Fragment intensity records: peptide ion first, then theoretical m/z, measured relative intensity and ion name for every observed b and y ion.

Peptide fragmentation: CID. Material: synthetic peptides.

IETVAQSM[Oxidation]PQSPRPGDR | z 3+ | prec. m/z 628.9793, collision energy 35
175.119 1 y1
243.134 9 b2
344.182 5 b3
347.167 1 y3
349.191 2 y6^2
392.707 3 y7^2
443.250 4 b4
444.220 1 y4
456.736 1 y8^2
505.262 35 y9^2
514.287 7 b5
578.780 23 y10^2
622.296 18 y11^2
642.346 3 b6
686.325 41 y12^2
697.374 1 y6
721.844 100 y13^2
729.378 3 b7
771.378 24 y14^2
784.406 1 y7
798.396 1 b15^2
855.909 2 b16^2
876.413 6 b8
973.466 1 b9
1009.517 1 y9
1101.525 1 b10
1188.557 1 b11

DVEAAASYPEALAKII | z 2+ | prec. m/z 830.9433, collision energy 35
245.186 3 y2
344.145 3 b3
373.281 11 y3
415.182 4 b4
444.318 16 y4
486.219 12 b5
509.303 1 y9^2
552.819 1 y10^2
557.257 24 b6
557.402 24 y5
588.337 1 y11^2
623.856 1 y12^2
628.439 59 y6
644.289 21 b7
659.374 1 y13^2
708.854 47 b14^2
723.896 10 y14^2
757.482 2 y7
765.396 100 b15^2
773.430 12 y15^2
807.352 24 b8
854.535 34 y8
904.405 1 b9
1017.598 17 y9
1033.447 32 b10
1104.484 23 b11
1104.630 23 y10
1175.667 12 y11
1217.568 22 b12
1246.704 5 y12
1288.606 32 b13
1317.741 2 y13
1416.701 23 b14
1446.784 1 y14
1529.785 1 b15

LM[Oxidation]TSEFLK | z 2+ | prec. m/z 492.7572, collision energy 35
147.113 1 y1
260.197 1 y2
261.127 14 b2
312.174 1 y5^2
362.174 6 b3
407.265 5 y3
436.215 7 y7^2
449.206 1 b4
536.308 2 y4
578.249 1 b5
623.340 12 y5
724.388 100 y6
725.317 45 b6
838.401 3 b7
871.423 7 y7

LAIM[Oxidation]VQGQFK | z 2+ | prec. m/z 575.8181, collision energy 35
185.128 5 b2
294.181 11 y2
298.213 5 b3
304.164 1 y5^2
353.698 1 y6^2
422.240 4 y3
427.215 4 y7^2
445.248 12 b4
479.261 33 y4
483.758 100 y8^2
519.276 10 y9^2
544.316 28 b5
607.320 29 y5
672.375 17 b6
706.388 29 y6
729.396 5 b7
853.424 40 y7
857.455 12 b8
966.508 16 y8
1004.523 13 b9
1037.545 4 y9

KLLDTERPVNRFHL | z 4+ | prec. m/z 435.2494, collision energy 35
132.102 3 y1
229.463 2 y5^3
235.652 1 b4^2
242.186 1 b2
262.485 1 y6^3
269.161 1 y2
286.168 1 b7^3
286.176 1 b5^2
286.669 1 y4^2
294.836 1 y7^3
343.690 1 y5^2
346.870 3 y8^3
351.541 1 b9^3
355.270 3 b3
389.556 1 b10^3
389.884 1 y9^3
393.224 1 y6^2
416.229 1 y3
423.567 97 y10^3
428.748 1 b7^2
441.589 2 b11^3
441.751 2 y7^2
461.909 4 y11^3
470.297 8 b4
477.274 1 b8^2
490.612 2 b12^3
499.604 58 y12^3
519.801 3 y8^2
536.299 66 b13^3
537.298 100 y13^3
571.345 1 b5
572.330 1 y4
584.323 3 y9^2
634.847 14 y10^2
661.881 1 b11^2
686.373 1 y5
692.360 63 y11^2
700.388 1 b6
748.902 15 y12^2
785.442 1 y6
856.489 1 b7
882.494 1 y7
1166.653 1 b10

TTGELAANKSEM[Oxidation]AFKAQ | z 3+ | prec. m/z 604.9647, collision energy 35
203.103 8 b2
218.114 1 y2
247.142 1 y4^2
260.124 1 b3
282.661 1 y5^2
346.208 4 y3
356.178 8 y6^2
389.167 10 b4
420.700 3 y7^2
443.735 1 b9^2
464.216 2 y8^2
493.277 12 y4
502.251 15 b5
528.263 9 y9^2
551.772 4 b11^2
564.314 15 y5
573.288 14 b6
620.803 59 y11^2
625.290 9 b12^2
644.325 5 b7
656.322 91 y12^2
660.809 4 b13^2
711.349 12 y6
712.864 97 y13^2
734.343 4 b14^2
758.368 2 b8
777.385 17 y14^2
798.390 3 b15^2
805.896 100 y15^2
833.909 10 b16^2
840.392 2 y7
856.420 3 y16^2
886.463 2 b9
927.424 2 y8
973.495 3 b10
1055.519 1 y9
1102.537 4 b11
1169.562 1 y10
1249.573 1 b12
1320.610 1 b13
1467.678 1 b14

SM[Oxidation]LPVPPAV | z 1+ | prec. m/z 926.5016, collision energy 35
286.176 3 y3
348.159 1 b3
383.229 100 y4
445.212 1 b4
482.297 1 y5
544.280 8 b5
579.350 21 y6
641.333 3 b6
692.434 8 y7
738.385 1 b7
809.423 27 b8
839.470 1 y8

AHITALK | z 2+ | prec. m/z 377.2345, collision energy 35
147.113 9 y1
209.103 67 b2
260.197 3 y2
273.186 1 y5^2
304.182 1 b6^2
322.187 17 b3
331.234 3 y3
341.716 55 y6^2
423.235 2 b4
432.282 24 y4
494.272 8 b5
545.366 100 y5
607.356 22 b6
682.425 1 y6

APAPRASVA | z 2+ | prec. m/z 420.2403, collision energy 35
169.097 18 b2
189.123 2 y2
240.134 15 b3
247.148 1 b5^2
252.150 1 y5^2
276.155 1 y3
282.666 1 b6^2
300.677 1 y6^2
326.182 4 b7^2
336.195 12 y7^2
347.193 1 y4
375.716 44 b8^2
384.722 100 y8^2
493.288 2 b5
503.294 1 y5
564.325 2 b6
600.346 48 y6
651.357 6 b7
671.383 36 y7
750.426 13 b8
768.436 3 y8

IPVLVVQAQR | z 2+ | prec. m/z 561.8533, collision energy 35
175.119 4 y1
211.144 7 b2
303.178 7 y2
310.213 27 b3
350.709 1 y6^2
374.215 13 y3
407.251 1 y7^2
423.297 15 b4
456.785 4 y8^2
502.273 27 y4
505.311 100 y9^2
522.365 27 b5
601.342 67 y5
621.433 11 b6
700.410 55 y6
749.492 8 b7
813.494 43 y7
820.529 3 b8
912.562 21 y8
948.588 4 b9
1009.615 5 y9

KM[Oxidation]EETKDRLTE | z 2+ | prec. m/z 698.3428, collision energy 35
249.108 1 y2
276.138 3 b2
317.164 1 y5^2
318.139 1 b5^2
362.192 1 y3
381.211 1 y6^2
382.186 1 b6^2
405.180 3 b3
431.735 2 y7^2
496.256 5 y8^2
518.293 3 y4
534.223 3 b4
560.778 6 y9^2
574.292 6 b9^2
624.816 100 b10^2
633.320 14 y5
634.295 9 y10^2
635.271 4 b5
761.415 2 y6
763.365 3 b6
862.463 2 y7
878.392 1 b7
991.505 2 y8
1034.494 1 b8
1120.548 8 y9
1147.578 1 b9
1248.625 4 b10
1267.583 2 y10

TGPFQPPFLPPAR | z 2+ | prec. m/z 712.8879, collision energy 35
246.156 1 y2
256.129 1 b3
343.209 1 y3
399.237 1 y7^2
403.198 4 b4
440.262 26 y4
447.763 2 y8^2
511.793 1 y9^2
531.256 31 b5
553.346 2 y5
628.309 2 b6
633.853 17 y11^2
662.364 1 y12^2
700.414 1 y6
725.362 1 b7
797.467 4 y7
872.430 1 b8
894.520 100 y8
985.514 19 b9
1022.578 5 y9
1082.567 1 b10
1169.647 1 y10
1179.620 1 b11
1250.657 1 b12
1266.699 1 y11

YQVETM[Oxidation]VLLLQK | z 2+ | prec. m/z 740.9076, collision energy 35
275.171 11 y2
292.129 31 b2
357.250 1 y6^2
388.255 31 y3
391.198 15 b3
481.291 1 y8^2
501.340 48 y4
520.240 7 b4
595.347 5 y10^2
614.424 12 y5
621.288 3 b5
659.376 4 y11^2
713.492 100 y6
768.323 4 b6
860.527 9 y7
867.392 10 b7
961.575 27 y8
980.476 38 b8
1090.618 53 y9
1093.560 43 b9
1189.686 90 y10
1206.644 18 b10
1317.745 1 y11
1334.702 16 b11

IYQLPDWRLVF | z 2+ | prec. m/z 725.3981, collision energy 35
265.155 2 y2
277.155 5 b2
378.239 1 y3
405.213 35 b3
418.227 1 y6^2
466.753 1 y7^2
518.297 21 b4
523.295 1 y8^2
534.340 5 y4
536.782 7 b8^2
587.324 11 y9^2
593.324 30 b9^2
615.350 1 b5
642.859 100 b10^2
668.856 3 y10^2
720.419 2 y5
730.377 1 b6
835.446 2 y6
916.456 3 b7
932.499 77 y7
1045.583 15 y8
1072.557 4 b8
1173.641 5 y9
1185.641 8 b9
1284.710 2 b10
1336.705 1 y10